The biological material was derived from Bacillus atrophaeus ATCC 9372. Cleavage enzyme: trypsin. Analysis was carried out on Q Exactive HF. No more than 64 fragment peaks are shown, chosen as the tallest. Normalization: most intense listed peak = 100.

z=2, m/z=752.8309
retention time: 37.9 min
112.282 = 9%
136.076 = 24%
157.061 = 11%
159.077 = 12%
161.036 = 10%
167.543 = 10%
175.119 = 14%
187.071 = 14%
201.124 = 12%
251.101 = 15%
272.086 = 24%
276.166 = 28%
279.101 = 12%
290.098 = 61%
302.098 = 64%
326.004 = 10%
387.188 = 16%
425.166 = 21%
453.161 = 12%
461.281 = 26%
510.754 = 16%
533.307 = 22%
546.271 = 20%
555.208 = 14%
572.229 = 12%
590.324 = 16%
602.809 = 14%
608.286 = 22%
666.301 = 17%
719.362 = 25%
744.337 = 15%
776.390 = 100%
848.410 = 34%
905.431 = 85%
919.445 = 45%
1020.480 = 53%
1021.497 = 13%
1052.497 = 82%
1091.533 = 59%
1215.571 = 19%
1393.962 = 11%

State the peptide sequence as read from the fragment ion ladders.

Neutral mass 1503.647 Da (precursor m/z 752.8309, 2+).

y series, read from the C-terminus, beginning at water plus a proton (19.018):
y1 175.119: +156.101 = R
y2 276.166: +101.047 = T
y4 461.281: +185.115 = a gap that fits G + K (order open)
y5 590.324: +129.043 = E
y6 719.362: +129.038 = E
y7 776.390: +57.028 = G
y8 905.431: +129.041 = E
y9 1052.497: +147.066 = F
y10 1215.571: +163.074 = Y
From the end of the y ladder to the whole peptide (MH+): 289.08 = a gap that fits C(+57.02) + E (order open)

For the b series, read from the N-terminus and start from a proton (1.007):
b(n) 290.098: +289.091 = a gap that fits C(+57.02) + E (order open)
b(n) 453.161: +163.063 = Y

Result: [289.091]YFEGEE[185.115]TR, incomplete where a mass is shown.

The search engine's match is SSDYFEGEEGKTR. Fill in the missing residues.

289.091 = SSD (calculated 289.091)
185.115 = GK (calculated 185.116)
The peptide's calculated mass is 1503.648 Da.

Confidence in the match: near certain
Annotation:
| m/z | ion |
|---|---|
| 776.390 | y7 |
| 905.431 | y8 |
| 1052.497 | y9 |
| 290.098 | b3 |
| 276.166 | y2 |
| 461.281 | y4 |
| 719.362 | y6 |
| 272.086 | b3-H2O |
| 136.076 | Imm-Y |
| 608.286 | y10++ |
| 425.166 | a4 |
| 1215.571 | y10 |
| 590.324 | y5 |
| 175.119 | y1 |
| 187.071 | internal-EG |
| 555.208 | internal-DYFE |
| 159.077 | internal-EG-CO |
| 453.161 | b4 |
| 157.061 | b2-H2O |